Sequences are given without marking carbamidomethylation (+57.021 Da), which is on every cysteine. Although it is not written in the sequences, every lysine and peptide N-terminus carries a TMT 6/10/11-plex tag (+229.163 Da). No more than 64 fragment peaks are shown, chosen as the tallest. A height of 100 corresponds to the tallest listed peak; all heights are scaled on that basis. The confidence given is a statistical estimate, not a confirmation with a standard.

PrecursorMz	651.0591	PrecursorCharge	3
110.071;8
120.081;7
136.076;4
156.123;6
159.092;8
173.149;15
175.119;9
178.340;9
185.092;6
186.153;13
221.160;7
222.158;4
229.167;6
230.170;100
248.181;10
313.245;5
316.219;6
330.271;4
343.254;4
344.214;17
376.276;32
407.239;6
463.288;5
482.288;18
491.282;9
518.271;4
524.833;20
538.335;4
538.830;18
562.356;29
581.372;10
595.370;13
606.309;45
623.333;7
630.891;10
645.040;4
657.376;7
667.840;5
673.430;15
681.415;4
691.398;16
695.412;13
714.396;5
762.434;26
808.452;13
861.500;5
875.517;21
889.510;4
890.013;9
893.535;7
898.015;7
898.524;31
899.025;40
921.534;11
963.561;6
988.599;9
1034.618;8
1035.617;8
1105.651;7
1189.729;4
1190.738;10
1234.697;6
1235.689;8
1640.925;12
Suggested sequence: NFDKILAEWK, probability 99%
Mods: only the fixed ones; Chemical formula: C84[13C]12H150N17[15N]3O22; Monoisotopic mass: 1950.1547 Da; Mass error: +0.4 ppm; Intensity explained: 53%; Bond coverage: 9 of 9; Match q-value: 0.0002; Order not fixed by the main ion series: none
Fragment assignments: y(1) = 376.276; y(2) = 562.356; y(3) = 691.398; y(4) = 762.434; y(5) = 875.517; y(6) = 988.599; y(7)^2+ = 673.430; b(1) = 344.214; b(2) = 491.282; b(3) = 606.309; b(4) = 963.561; b(4)^2+ = 482.288; b(5)^2+ = 538.830; b(6) = 1189.729; b(6)^2+ = 595.370; b(7)^2+ = 630.891; b(8)^2+ = 695.412; a(1) = 316.219; a(2) = 463.288; immonium F = 120.081; immonium W = 159.092; intact tag = 230.170

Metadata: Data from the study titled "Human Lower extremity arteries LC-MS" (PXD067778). Species of origin: Homo sapiens. Conditions of this sample: material: lower extremity artery. Enzyme used for proteolysis: trypsin. The instrument in this experiment was TripleTOF 5600; ions were fragmented by HCD.